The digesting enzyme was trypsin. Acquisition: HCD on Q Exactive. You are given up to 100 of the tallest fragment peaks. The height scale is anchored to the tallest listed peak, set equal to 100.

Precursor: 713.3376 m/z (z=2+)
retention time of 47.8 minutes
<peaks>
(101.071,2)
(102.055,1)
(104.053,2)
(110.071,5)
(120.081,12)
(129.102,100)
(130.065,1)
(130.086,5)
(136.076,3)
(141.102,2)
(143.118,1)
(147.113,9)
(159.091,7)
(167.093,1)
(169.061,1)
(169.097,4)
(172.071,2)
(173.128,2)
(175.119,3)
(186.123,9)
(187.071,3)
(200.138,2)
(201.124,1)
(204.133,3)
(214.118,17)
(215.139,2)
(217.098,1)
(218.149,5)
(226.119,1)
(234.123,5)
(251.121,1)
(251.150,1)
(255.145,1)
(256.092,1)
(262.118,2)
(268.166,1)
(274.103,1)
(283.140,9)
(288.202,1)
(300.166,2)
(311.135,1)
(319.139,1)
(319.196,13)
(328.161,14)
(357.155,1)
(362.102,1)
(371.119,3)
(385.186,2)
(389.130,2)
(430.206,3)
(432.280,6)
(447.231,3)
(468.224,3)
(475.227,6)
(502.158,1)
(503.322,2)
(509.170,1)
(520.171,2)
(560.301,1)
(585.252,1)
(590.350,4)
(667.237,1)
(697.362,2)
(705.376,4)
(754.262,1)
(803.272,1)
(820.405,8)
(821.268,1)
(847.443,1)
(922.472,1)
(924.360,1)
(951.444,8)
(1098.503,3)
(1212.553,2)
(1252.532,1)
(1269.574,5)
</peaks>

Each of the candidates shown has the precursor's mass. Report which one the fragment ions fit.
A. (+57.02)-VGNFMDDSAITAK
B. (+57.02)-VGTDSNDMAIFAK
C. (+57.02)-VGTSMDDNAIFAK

A, i.e. (+57.02)-VGNFMDDSAITAK.

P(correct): 85%
Annotated peaks:
y1+: 147.113
y2+: 218.149
y3+: 319.196
y4+: 432.280
y5+: 503.322
y6+: 590.350
y7+: 705.376
y8+: 820.405
y9+: 951.444
y10+: 1098.503
y11+: 1212.553
y12+: 1269.574
b2+: 214.118
b3+: 328.161
b4+: 475.227
y1-NH3+: 130.086
y2-H2O+: 200.138
y2-NH3+: 201.124
b3-NH3+: 311.135
a1+: 129.102
a2+: 186.123
a3+: 300.166
a4+: 447.231
GN internal: 172.071
IT internal: 215.139
NF-CO internal: 234.123
DSA-H2O internal: 256.092
NF internal: 262.118
DSA internal: 274.103
GNF internal: 319.139
MDD internal: 362.102
DDSA internal: 389.130
FMDD internal: 509.170
immonium M: 104.053
immonium F: 120.081